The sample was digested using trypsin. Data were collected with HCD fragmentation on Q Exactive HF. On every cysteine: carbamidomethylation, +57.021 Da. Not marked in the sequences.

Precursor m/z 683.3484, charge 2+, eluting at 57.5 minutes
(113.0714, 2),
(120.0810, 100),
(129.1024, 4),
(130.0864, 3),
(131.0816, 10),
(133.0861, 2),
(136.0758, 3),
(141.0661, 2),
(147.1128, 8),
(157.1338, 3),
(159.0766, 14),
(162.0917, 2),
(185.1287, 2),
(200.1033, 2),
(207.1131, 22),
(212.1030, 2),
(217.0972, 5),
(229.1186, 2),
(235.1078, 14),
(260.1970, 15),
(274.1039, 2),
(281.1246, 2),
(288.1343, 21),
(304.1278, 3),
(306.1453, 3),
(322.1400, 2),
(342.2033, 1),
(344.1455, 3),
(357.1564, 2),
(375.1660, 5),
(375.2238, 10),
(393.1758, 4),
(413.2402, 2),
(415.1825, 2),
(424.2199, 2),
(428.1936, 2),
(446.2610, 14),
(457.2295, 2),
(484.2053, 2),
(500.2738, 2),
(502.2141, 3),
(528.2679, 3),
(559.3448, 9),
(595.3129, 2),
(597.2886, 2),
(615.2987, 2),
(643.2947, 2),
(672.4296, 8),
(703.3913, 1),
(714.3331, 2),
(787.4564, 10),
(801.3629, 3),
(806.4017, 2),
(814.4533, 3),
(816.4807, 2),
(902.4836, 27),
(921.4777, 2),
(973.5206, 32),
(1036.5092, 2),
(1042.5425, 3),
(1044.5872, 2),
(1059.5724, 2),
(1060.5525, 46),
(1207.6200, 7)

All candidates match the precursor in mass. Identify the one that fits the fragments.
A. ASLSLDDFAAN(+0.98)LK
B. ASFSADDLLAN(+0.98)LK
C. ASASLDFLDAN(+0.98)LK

B; ASFSADDLLAN(+0.98)LK. Matched fragment ions of the b and y series: 6 for A, 14 for B and 6 for C.

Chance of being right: 99%
Ions assigned:
120.0810,imm(F)
129.1024,y1-18
130.0864,y1-17
131.0816,a2
141.0661,b2-18
147.1128,y1
157.1338,int. LA-28
159.0766,b2
185.1287,int. LA
207.1131,int. SF-28
217.0972,int. SF-18
229.1186,int. DL
235.1078,int. SF
260.1970,y2
274.1039,int. SAD
288.1343,b3-18
304.1278,int. SFS-18
306.1453,b3
322.1400,int. SFS
342.2033,int. DLL
344.1455,int. DDL
375.1660,b4-18
375.2238,y3
393.1758,b4
413.2402,int. DLLA
415.1825,int. ADDL
446.2610,y4
457.2295,int. DDLL
559.3448,y5
595.3129,y11-18^2
672.4296,y6
787.4564,y7
902.4836,y8
973.5206,y9
1042.5425,y10-18
1060.5525,y10
1207.6200,y11